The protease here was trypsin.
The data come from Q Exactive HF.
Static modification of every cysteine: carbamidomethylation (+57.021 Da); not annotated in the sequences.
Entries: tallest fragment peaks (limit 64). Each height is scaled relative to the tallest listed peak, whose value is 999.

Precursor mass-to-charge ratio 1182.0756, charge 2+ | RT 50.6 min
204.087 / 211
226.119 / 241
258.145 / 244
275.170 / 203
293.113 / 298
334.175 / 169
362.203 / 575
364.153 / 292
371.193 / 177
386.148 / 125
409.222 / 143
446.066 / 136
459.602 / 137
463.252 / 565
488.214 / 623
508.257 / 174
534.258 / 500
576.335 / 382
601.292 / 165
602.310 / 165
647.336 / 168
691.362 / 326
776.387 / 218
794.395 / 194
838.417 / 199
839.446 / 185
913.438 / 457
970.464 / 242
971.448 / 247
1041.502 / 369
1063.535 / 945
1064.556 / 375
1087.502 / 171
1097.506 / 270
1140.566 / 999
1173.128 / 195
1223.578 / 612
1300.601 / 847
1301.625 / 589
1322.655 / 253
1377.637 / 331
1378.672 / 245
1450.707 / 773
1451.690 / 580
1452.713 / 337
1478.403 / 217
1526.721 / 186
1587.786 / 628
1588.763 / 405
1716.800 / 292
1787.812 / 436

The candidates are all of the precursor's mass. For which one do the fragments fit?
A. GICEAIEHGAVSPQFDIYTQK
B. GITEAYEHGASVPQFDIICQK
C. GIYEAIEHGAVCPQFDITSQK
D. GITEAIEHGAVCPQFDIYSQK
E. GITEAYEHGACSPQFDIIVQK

Chosen: C (GIYEAIEHGAVCPQFDITSQK). How many b and y ions does each candidate match? 1 for A, 2 for B, 23 for C, 2 for D and 1 for E.

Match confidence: confident, 99%
Identified fragments:
226.119 → internal PQ
258.145 → y2-17
275.170 → y2
293.113 → internal YE
334.175 → b3
362.203 → y3
364.153 → internal YEA
386.148 → internal CPQ
463.252 → y4
488.214 → internal PQFD
534.258 → b5
576.335 → y5
647.336 → b6
691.362 → y6
776.387 → b7
794.395 → y14^2
838.417 → y7
913.438 → b8
970.464 → b9
1041.502 → b10
1063.535 → y9
1140.566 → b11
1223.578 → y10
1300.601 → b12
1322.655 → y11
1450.707 → y13
1587.786 → y14
1716.800 → y15
1787.812 → b16